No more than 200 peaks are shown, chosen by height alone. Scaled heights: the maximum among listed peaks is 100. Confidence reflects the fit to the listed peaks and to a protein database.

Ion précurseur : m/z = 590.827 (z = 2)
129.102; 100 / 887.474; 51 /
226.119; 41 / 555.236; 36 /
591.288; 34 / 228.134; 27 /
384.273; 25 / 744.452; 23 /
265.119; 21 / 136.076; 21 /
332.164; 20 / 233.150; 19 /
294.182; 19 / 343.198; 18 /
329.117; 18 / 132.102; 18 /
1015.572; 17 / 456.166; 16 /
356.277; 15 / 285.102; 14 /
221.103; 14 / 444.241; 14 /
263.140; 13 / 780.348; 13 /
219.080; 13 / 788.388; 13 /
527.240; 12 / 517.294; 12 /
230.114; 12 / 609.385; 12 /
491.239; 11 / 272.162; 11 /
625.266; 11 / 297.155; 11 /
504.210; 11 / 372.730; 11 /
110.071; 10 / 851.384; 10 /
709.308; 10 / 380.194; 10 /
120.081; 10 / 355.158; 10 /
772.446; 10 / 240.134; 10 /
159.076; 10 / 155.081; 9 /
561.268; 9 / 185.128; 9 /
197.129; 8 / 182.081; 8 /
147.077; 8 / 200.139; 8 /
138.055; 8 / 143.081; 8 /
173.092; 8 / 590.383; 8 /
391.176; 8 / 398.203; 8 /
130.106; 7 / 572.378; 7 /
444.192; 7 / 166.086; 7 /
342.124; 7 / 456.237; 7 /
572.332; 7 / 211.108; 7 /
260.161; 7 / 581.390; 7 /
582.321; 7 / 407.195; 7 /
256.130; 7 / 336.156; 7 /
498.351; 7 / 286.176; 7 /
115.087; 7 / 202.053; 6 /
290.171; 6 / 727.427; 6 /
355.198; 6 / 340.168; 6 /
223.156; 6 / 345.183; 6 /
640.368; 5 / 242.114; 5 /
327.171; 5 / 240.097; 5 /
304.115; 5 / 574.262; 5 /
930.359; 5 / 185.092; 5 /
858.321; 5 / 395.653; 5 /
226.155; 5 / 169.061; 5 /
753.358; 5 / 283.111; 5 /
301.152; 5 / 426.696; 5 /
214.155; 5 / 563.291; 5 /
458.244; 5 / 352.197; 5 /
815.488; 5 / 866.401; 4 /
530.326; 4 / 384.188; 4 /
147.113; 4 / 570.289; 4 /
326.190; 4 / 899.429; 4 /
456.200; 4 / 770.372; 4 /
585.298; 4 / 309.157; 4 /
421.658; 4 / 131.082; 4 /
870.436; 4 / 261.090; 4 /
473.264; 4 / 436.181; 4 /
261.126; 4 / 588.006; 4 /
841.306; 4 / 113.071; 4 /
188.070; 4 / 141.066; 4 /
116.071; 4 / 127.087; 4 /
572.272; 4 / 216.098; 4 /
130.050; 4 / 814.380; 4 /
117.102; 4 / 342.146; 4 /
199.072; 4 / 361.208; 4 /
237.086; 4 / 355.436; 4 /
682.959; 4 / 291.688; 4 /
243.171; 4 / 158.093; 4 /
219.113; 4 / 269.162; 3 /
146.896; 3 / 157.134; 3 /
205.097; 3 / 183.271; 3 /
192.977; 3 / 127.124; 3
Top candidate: RKVPQYDKF (95%)
Modified residues: none | Molecular formula: C55H85N15O14 | Calculated mass: 1179.6400 Da | Explained intensity: 19% | Cleavages seen: 5 of 8 | Protein: Ribosome biogenesis protein BOP1 homolog (Y48B6A.1, Q9U2A9) | Position in protein: 282-290 | Taxon: Caenorhabditis elegans | Order taken from the database: R1-V3, P4-Q5
Fragment annotation:
  166.086 y1 +F
  294.182 y2 +K
  572.272 y4 +YD
  384.273 b3 +RKV
  609.385 b5 +PQ
  772.446 b6 +Y
  887.474 b7 +D
  444.241 b7++
  1015.572 b8 +K
  356.277 a3
  581.390 a5
  744.452 a6
  582.321 precursor-NH3++
  407.195 internal YDK
  504.210 internal PQYD
  120.081 Imm-F
  136.076 Imm-Y

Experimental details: The sample was prepared from Caenorhabditis elegans. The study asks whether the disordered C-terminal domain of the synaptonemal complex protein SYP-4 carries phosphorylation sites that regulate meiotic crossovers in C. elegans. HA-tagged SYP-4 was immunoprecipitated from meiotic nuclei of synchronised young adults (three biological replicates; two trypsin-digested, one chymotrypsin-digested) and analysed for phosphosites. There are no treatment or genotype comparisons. Sample details: strain: syp-4::ha(ie29); gfp::cosa-1(meIs8); genotype: HA-tagged SYP-4, GFP-tagged COSA-1; material: meiotic nuclei from germline; time: young adult (48 hours after L1); medium: peptone-enriched nematode growth medium with E. coli OP50; treatment: bait: anti-HA antibody (SYP-4::HA); extract: anti-HA immunoprecipitation, in-gel digestion. For digestion, chymotrypsin was used.